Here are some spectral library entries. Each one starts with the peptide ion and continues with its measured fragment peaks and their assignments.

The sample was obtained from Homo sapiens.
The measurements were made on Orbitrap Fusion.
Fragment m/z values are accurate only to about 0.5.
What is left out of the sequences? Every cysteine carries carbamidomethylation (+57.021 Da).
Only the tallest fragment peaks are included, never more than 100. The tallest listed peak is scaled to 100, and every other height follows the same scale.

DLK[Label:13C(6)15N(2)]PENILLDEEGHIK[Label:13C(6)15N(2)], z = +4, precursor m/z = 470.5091
155.1	26	y1+
156.1	9	?
157.1	11	?
159.0	24	?
167.1	12	?
171.1	16	?
175.1	13	?
183.1	32	b3++
185.1	10	?
187.1	9	?
195.1	24	?
199.2	61	?
200.1	21	?
201.1	94	a2+
202.1	17	?
216.1	14	?
217.1	19	?
226.2	26	?
227.1	36	?
228.1	9	?
229.1	29	b2+
234.1	9	?
244.1	24	?
245.0	17	?
251.2	12	y2-NH3+
268.2	16	y2+
285.1	11	?
300.2	9	?
302.2	9	?
308.1	14	?
324.1	18	?
341.2	53	?
342.2	17	?
347.2	9	b3-H2O+
351.5	15	?
352.3	10	?
357.0	9	?
359.1	9	?
387.2	11	y3-H2O+
391.3	9	?
405.3	13	y3+
407.1	12	?
409.3	15	?
418.4	8	?
425.2	9	?
426.3	12	?
435.1	16	?
437.2	15	?
453.2	15	?
454.2	21	?
455.2	11	?
460.3	16	?
461.3	10	?
462.2	50	y4+ or b4+
473.3	12	?
474.6	15	?
477.3	14	?
478.2	10	?
540.2	31	?
541.4	27	?
542.3	9	?
545.3	18	?
566.3	8	?
568.2	40	?
569.2	15	?
573.3	21	b5-H2O+ or y5-H2O+
574.3	9	?
587.3	18	?
588.4	15	?
589.6	45	?
590.3	80	?
591.2	65	?
592.2	21	?
601.3	8	?
653.2	20	?
654.2	12	?
681.3	32	?
682.3	14	?
688.3	22	b6-NH3+
700.4	14	?
701.4	15	?
702.4	26	?
703.4	19	?
704.3	10	?
705.3	48	b6+
706.3	19	b6+ M+1
707.3	9	?
712.4	9	?
720.4	36	y6+
721.4	16	y6+ M+1
817.4	16	?
818.4	26	b7+
819.4	12	b7+ M+1
835.4	100	y7+
836.4	45	y7+ M+1
837.4	12	?
948.4	28	y8+
949.5	15	y8+ M+1
1178.6	10	?
1179.5	14	?
ID confidence: very high, 99%

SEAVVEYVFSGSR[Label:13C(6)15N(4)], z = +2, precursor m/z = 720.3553
127.1	5	?
136.1	5	imm. Y
137.1	7	?
143.0	11	?
155.1	8	?
158.0	12	?
159.0	6	?
171.1	16	?
185.1	13	y1+
187.1	5	?
189.1	19	a2+
197.1	5	?
199.1	24	b2-H2O+
200.1	5	?
201.1	6	?
203.1	66	?
204.1	8	?
215.1	9	?
217.1	68	b2+
218.0	7	?
227.2	12	?
229.1	8	?
231.1	80	?
232.0	12	?
233.1	6	?
252.1	5	?
270.1	7	b3-H2O+
272.0	6	y2+
287.4	6	?
288.1	99	b3+
289.1	12	?
298.1	6	?
302.2	11	?
310.1	5	?
311.2	5	?
316.2	5	?
324.1	9	?
328.2	13	?
329.1	9	y3+
341.0	5	?
342.2	5	?
344.2	35	?
345.1	8	?
346.3	6	?
359.1	14	a4+
369.1	5	b4-H2O+
371.1	7	?
387.2	20	b4+
388.0	5	b4+ M+1
392.1	11	?
395.2	5	?
399.1	6	y4-NH3+
412.5	17	?
413.3	10	?
416.3	14	y4+
430.2	6	?
452.3	4	?
469.1	4	?
484.2	5	?
486.1	5	b5+
501.3	12	?
502.2	4	?
523.2	9	?
545.3	9	y5-H2O+
553.3	5	?
563.2	30	y5+
662.3	23	y6+
663.2	7	y6+ M+1
664.0	5	?
681.2	5	?
688.3	6	?
727.3	21	?
728.4	7	?
807.4	6	y7-H2O+
810.4	6	?
824.4	48	?
825.4	81	y7+
826.4	20	y7+ M+1
881.5	42	?
882.4	20	?
883.4	10	?
936.4	8	y8-H2O+
953.4	5	?
954.4	71	y8+
955.4	40	y8+ M+1
982.4	53	?
983.4	28	?
984.5	8	?
1052.5	6	?
1053.5	100	y9+
1054.5	53	y9+ M+1
1095.5	18	?
1096.5	14	?
1097.5	6	?
1152.6	24	y10+
1153.5	13	y10+ M+1
1208.7	8	?
1209.6	7	?
1223.6	14	y11+
1224.6	9	y11+ M+1
ID confidence: very high, 99%

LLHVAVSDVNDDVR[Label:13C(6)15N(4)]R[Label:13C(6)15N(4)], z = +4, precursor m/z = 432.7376
143.1	20	?
155.1	9	?
157.0	16	?
158.0	7	?
159.1	7	?
166.0	9	?
167.1	12	y1-H2O+
169.1	8	?
171.1	14	?
175.1	12	?
185.1	68	y1+
187.1	38	?
188.2	7	?
199.1	9	a2+
203.1	17	?
209.2	24	b2-H2O+
215.1	8	?
223.1	8	?
225.6	89	y3++
226.2	8	?
230.2	8	?
234.2	14	?
237.1	23	?
238.1	7	?
242.1	7	?
249.1	7	?
251.1	32	?
252.2	11	?
253.8	25	?
256.1	19	?
266.2	8	?
282.4	6	?
283.1	42	y4++
284.1	29	?
288.2	8	?
290.1	21	?
302.1	7	?
303.4	10	?
308.2	15	?
323.1	8	?
326.4	6	?
333.2	14	y2-H2O+
336.1	9	?
340.8	13	?
345.0	7	?
346.1	15	?
350.2	18	?
351.2	8	?
364.2	91	b3+
365.1	25	b3+ M+1
369.2	6	?
380.4	10	?
381.2	8	?
387.3	17	?
388.4	7	?
389.2	15	?
390.2	9	?
397.8	56	y6++
399.1	9	?
403.1	7	?
407.2	6	?
418.2	8	b8++
421.2	16	?
422.3	7	?
435.3	13	?
438.2	7	?
442.2	7	?
446.5	8	?
447.4	100	y7++
448.3	11	?
449.2	13	?
450.3	23	y3+
452.3	7	?
463.2	32	b4+
464.2	13	b4+ M+1
496.3	9	?
504.7	27	y8++
505.3	14	?
506.2	12	?
507.4	8	?
520.3	6	?
534.3	37	b5+
535.3	16	b5+ M+1
539.5	10	?
547.3	15	y4-H2O+
548.4	69	y9++
549.5	7	?
565.3	10	y4+
597.9	10	y10++
624.6	6	?
632.4	6	?
633.4	23	b6+ or y11++
634.4	10	?
662.3	16	y5-H2O+
682.8	12	y12++
727.3	6	?
731.3	7	?
759.3	9	?
776.3	23	?
777.3	12	?
ID confidence: very high, 99%

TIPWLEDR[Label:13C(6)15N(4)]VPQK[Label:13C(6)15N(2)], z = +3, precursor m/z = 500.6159
130.1	3	?
132.1	2	?
137.1	14	y1-H2O+
142.2	7	?
143.1	6	?
147.1	2	?
155.1	8	y1+
159.1	13	imm. W
169.1	2	?
170.0	4	?
175.1	4	?
185.1	3	?
187.1	100	a2+
188.1	10	?
198.2	2	?
200.2	2	?
203.1	2	?
215.1	11	b2+
216.1	2	?
226.1	5	?
227.1	2	?
244.1	2	?
255.1	3	?
256.1	28	?
257.1	5	?
260.1	3	?
266.1	3	y2-NH3+
272.2	7	?
283.2	2	y2+
284.1	26	a3+
285.1	4	?
302.1	6	?
345.2	2	?
357.2	3	?
380.2	14	y3+
381.2	3	y3+ M+1
385.2	2	?
397.2	4	?
404.3	5	?
429.4	10	y10+++
439.9	3	?
443.6	2	?
445.2	2	?
453.9	6	?
491.4	2	?
510.4	2	?
524.3	3	?
566.5	2	?
586.4	5	?
594.7	8	?
595.4	7	?
623.3	3	?
624.3	3	?
627.3	4	?
641.3	2	?
642.5	2	?
643.5	14	y10++
644.4	4	?
645.4	6	y5+
710.3	3	?
711.4	3	?
712.4	4	?
726.4	2	?
735.3	2	?
753.4	3	?
759.4	2	?
760.4	9	y6+
761.4	2	y6+ M+1
797.4	5	?
807.4	6	?
808.4	3	?
809.4	3	?
820.4	2	?
848.4	5	?
849.4	3	?
866.4	5	?
867.3	3	?
871.4	4	?
872.4	3	?
878.5	4	?
879.4	3	?
888.5	3	?
889.5	18	y7+
890.4	7	y7+ M+1
906.4	5	?
907.4	2	?
984.5	4	?
985.5	4	?
1001.6	4	?
1002.5	34	y8+
1003.5	17	?
1004.5	4	?
1034.4	2	?
1035.4	2	?
1052.5	3	?
1131.5	2	?
1132.5	2	?
1188.6	13	y9+
1189.6	7	y9+ M+1
1190.6	2	?
ID confidence: very high, 99%

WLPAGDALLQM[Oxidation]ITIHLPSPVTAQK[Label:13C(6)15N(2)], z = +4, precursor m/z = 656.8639
159.0	24	imm. W
169.0	58	?
170.1	11	?
173.1	13	?
185.1	24	?
187.1	30	?
197.1	54	?
198.1	11	?
200.1	32	?
201.1	18	?
213.1	22	?
219.1	18	?
227.1	18	?
231.1	14	?
242.1	23	?
243.1	11	?
247.2	15	?
251.2	16	?
255.1	48	?
266.1	12	y2-NH3+
272.1	93	a2+
273.1	12	?
283.1	14	y2+
295.1	12	?
300.1	21	b2+
310.2	14	?
312.1	12	?
314.1	13	?
330.1	11	?
339.2	19	?
341.1	40	?
342.1	20	?
348.2	12	?
352.2	11	?
354.1	11	y3+
371.0	13	?
384.1	13	?
389.1	16	?
396.1	11	?
412.2	20	?
413.2	15	?
418.4	12	?
419.3	21	?
425.1	31	?
426.1	13	?
438.3	18	?
443.2	31	?
455.2	26	y4+
457.2	12	?
459.2	14	?
468.2	14	b4+
477.2	11	?
497.2	27	?
524.2	29	?
525.2	38	b5+
526.3	13	b5+ M+1
542.3	34	?
543.3	18	?
560.3	17	?
582.8	22	?
583.4	15	?
638.3	13	?
651.3	31	y6+
652.4	13	y6+ M+1
659.3	14	?
671.2	14	?
689.3	37	?
690.2	14	?
707.2	27	y13++
711.4	15	b7+
712.3	11	?
726.4	10	?
727.4	72	?
728.3	21	?
738.4	13	y7+
770.4	12	?
780.6	21	y14++
788.3	22	?
789.3	16	?
804.0	23	?
806.3	16	?
817.5	11	y8-H2O+
826.3	10	?
835.5	100	y8+
836.4	48	y8+ M+1
837.5	33	?
838.4	40	?
839.4	14	?
844.6	14	y15++
854.4	11	?
855.4	47	?
856.4	18	?
948.5	26	y9+
968.5	63	?
969.5	26	?
1067.5	14	y10-H2O+
1085.6	28	y10+ or b20++
1086.6	18	?
1164.6	38	?
1165.6	28	?
ID confidence: very high, 98%